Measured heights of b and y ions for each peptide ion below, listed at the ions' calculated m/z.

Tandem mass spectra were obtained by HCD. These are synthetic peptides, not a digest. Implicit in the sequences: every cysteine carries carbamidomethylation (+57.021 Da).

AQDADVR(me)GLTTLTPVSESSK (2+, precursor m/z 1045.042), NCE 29
147.113;4(y1) 234.145;13(y2) 315.130;3(b3) 321.177;24(y3)
450.219;10(y4) 537.251;42(y5) 678.859;7(b13^2) 733.373;74(y7)
794.949;100(y15^2) 834.420;26(y8) 887.981;40(y17^2) 940.485;5(b9)
1041.532;4(b10) 1048.552;10(y10) 1142.580;3(b11) 1149.600;4(y11)
1255.664;23(b12) 1319.705;3(y13) 1356.712;70(b13) 1552.833;16(b15)
1639.865;4(b16)

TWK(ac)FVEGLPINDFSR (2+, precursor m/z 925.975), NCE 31
175.119;6(y1) 262.151;5(y2) 288.134;14(b2) 409.219;20(y3)
458.240;47(b3) 524.246;5(y4) 605.308;12(b4) 638.289;7(y5)
704.377;3(b5) 751.373;2(y6) 848.426;100(y7) 961.510;12(y8)
1018.532;53(y9) 1147.574;51(y10) 1246.643;34(y11) 1393.711;38(y12)
1563.817;8(y13)

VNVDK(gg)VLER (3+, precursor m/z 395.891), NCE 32
175.119;33(y1) 209.126;2(y3^2) 214.119;40(b2) 304.162;36(y2)
313.187;3(b3) 379.730;4(y5^2) 417.246;100(y3) 428.214;3(b4)
437.243;3(y6^2) 486.777;9(y7^2) 516.314;61(y4) 670.352;2(b5)
758.452;14(y5) 769.420;1(b6) 873.479;39(y6) 972.547;3(y7)

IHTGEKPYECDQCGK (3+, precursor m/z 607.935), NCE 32
147.113;11(y1) 204.134;16(y2) 251.150;100(b2) 352.198;11(b3)
364.165;13(y3) 492.223;16(y4) 578.724;23(y9^2) 642.771;18(y10^2)
735.803;25(y12^2) 767.281;22(y6) 786.327;92(y13^2) 854.856;6(y14^2)
896.324;27(y7) 1059.387;14(y8) 1156.440;76(y9)

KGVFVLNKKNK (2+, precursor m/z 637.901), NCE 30
147.113;16(y1) 186.124;9(b2) 261.156;69(y2) 285.192;41(b3)
389.251;24(y3) 432.261;31(b4) 495.808;5(y8^2) 507.827;20(b9^2)
517.346;12(y4) 531.329;26(b5) 545.343;16(y9^2) 564.848;59(b10^2)
573.853;100(y10^2) 631.389;25(y5) 644.413;20(b6) 744.473;51(y6)
758.456;9(b7) 843.541;28(y7) 886.551;33(b8) 990.609;50(y8)
1014.646;37(b9) 1089.678;7(y9) 1128.689;7(b10) 1146.699;40(y10)

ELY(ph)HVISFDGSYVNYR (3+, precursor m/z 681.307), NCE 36
175.119;60(y1) 338.182;12(y2) 452.225;78(y3) 551.294;95(y4)
623.223;18(b4) 714.357;73(y5) 722.291;62(b5) 801.389;16(y6)
858.410;100(y7) 973.437;83(y8) 1120.506;12(y9) 1207.538;14(y10)

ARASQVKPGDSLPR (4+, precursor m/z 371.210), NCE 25
136.589;6(y2^2) 175.119;16(y1) 228.146;2(b2) 272.172;100(y2)
299.183;1(b3) 371.198;17(y7^2) 385.256;4(y3) 386.215;3(b4)
435.246;3(y8^2) 448.259;6(b9^2) 472.288;5(y4) 484.780;1(y9^2)
505.773;16(b10^2) 514.273;7(b5) 549.289;33(b11^2) 587.315;2(y5)
613.342;19(b6) 644.336;6(y6) 741.389;4(y7) 741.437;4(b7)

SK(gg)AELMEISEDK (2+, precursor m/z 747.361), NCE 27
147.113;4(y1) 262.140;9(y2) 330.177;22(b2) 391.182;4(y3)
401.214;17(b3) 478.214;25(y4) 530.257;8(b4) 591.298;11(y5)
643.341;8(b5) 703.845;8(y11^2) 720.341;13(y6) 774.381;8(b6)
851.382;25(y7) 903.424;8(b7) 964.466;25(y8) 1016.508;9(b8)
1093.508;36(y9) 1103.540;2(b9) 1164.545;100(y10) 1232.583;2(b10)
1347.610;1(b11)

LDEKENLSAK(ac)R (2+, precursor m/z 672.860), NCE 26
175.119;8(y1) 229.118;11(b2) 345.224;5(y2) 358.161;7(b3)
416.262;8(y3) 486.256;7(b4) 494.283;31(y8^2) 503.294;36(y4)
558.804;100(y9^2) 615.298;13(b5) 729.341;6(b6) 730.421;35(y6)
842.425;10(b7) 859.463;53(y7) 929.457;2(b8) 987.558;7(y8)
1000.495;1(b9) 1116.601;3(y9) 1170.600;3(b10)

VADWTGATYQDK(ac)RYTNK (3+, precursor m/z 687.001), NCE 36
147.113;40(y1) 171.113;82(b2) 261.156;37(y2) 286.140;74(b3)
362.203;9(y3) 426.240;6(y6^2) 472.219;8(b4) 525.267;21(y4)
547.783;16(y8^2) 629.315;25(y9^2) 679.839;53(y10^2) 681.368;24(y5)
715.357;16(y11^2) 743.868;86(y12^2) 794.392;99(y13^2) 851.473;100(y6)
944.945;9(y15^2) 966.500;77(y7) 980.463;16(y16^2) 1094.559;74(y8)
1257.622;66(y9) 1358.670;57(y10) 1429.707;17(y11) 1486.729;58(y12)
1587.776;16(y13)

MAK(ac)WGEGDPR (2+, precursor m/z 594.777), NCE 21
175.119;7(y1) 203.085;4(b2) 272.172;100(y2) 373.190;57(b3)
444.220;7(y4) 493.738;28(y8^2) 529.257;7(y9^2) 559.270;18(b4)
573.263;4(y5) 616.291;5(b5) 630.284;36(y6) 745.334;7(b6)
816.363;46(y7) 917.382;41(b8) 986.469;8(y8) 1057.506;3(y9)

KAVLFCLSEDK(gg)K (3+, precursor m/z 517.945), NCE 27
147.113;4(y1) 195.129;6(y2^2) 200.139;1(b2) 280.184;4(b5^2)
299.208;4(b3) 317.164;1(y4^2) 360.199;15(b6^2) 360.680;10(y5^2)
389.251;16(y2) 412.292;17(b4) 416.741;1(b7^2) 417.222;5(y6^2)
460.257;4(b8^2) 497.237;7(y7^2) 504.278;19(y3) 559.360;36(b5)
570.771;4(y8^2) 627.313;2(y9^2) 633.320;30(y4) 703.361;4(b11^2)
719.391;65(b6) 720.352;100(y5) 832.475;16(b7) 833.436;32(y6)
919.507;2(b8) 993.467;4(y7) 1140.535;1(y8) 1163.577;5(b10)

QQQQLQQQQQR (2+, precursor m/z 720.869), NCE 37
175.119;39(y1) 257.124;71(b2) 303.178;32(y2) 385.183;44(b3)
431.236;45(y3) 513.242;12(b4) 559.295;48(y4) 687.353;70(y5)
815.412;100(y6) 928.496;94(y7) 1056.554;55(y8) 1184.613;65(y9)

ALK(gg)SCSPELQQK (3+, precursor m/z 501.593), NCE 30
147.113;15(y1) 185.128;19(b2) 257.653;2(b4^2) 275.171;12(y2)
371.708;70(y6^2) 403.230;9(y3) 427.266;10(b3) 514.298;6(b4)
516.314;37(y4) 645.357;23(y5) 659.825;35(y10^2) 674.329;7(b5)
716.367;7(y11^2) 742.409;100(y6) 761.361;16(b6) 829.441;21(y7)
989.472;8(y8) 1076.504;9(y9)